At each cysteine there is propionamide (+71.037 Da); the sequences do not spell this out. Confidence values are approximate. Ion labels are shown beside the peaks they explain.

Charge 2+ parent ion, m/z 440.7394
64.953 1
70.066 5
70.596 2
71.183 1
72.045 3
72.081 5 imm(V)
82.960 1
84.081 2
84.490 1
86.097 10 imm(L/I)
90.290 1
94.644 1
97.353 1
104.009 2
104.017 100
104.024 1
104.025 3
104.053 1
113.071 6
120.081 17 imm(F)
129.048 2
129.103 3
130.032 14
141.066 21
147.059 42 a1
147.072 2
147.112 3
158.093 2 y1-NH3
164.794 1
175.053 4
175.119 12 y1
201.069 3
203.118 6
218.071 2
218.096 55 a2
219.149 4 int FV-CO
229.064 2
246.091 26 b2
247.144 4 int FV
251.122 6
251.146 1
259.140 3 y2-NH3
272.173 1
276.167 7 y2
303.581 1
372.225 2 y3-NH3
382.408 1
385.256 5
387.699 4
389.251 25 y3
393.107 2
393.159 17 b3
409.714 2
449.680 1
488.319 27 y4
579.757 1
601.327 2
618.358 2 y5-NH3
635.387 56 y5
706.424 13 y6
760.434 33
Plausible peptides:
- CAFVLTR 99%
PTMs: only the fixed ones; Precursor mass error: +0.7 ppm; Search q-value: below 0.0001; From protein: N-acylglucosamine 2-epimerase (RENBP, Q2KIS1); Protein positions: 104-110; Organism: Bos taurus; Order not shown by the fragments: none

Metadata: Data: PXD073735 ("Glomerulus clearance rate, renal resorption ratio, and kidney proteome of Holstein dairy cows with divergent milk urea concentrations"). The origin of the sample is Bos taurus. The sample: strain: German Holstein; material: kidney cortex and medulla; medium: total mixed ration, 15% crude protein. Proteins were proteolysed with trypsin. MS used: Q Exactive HF.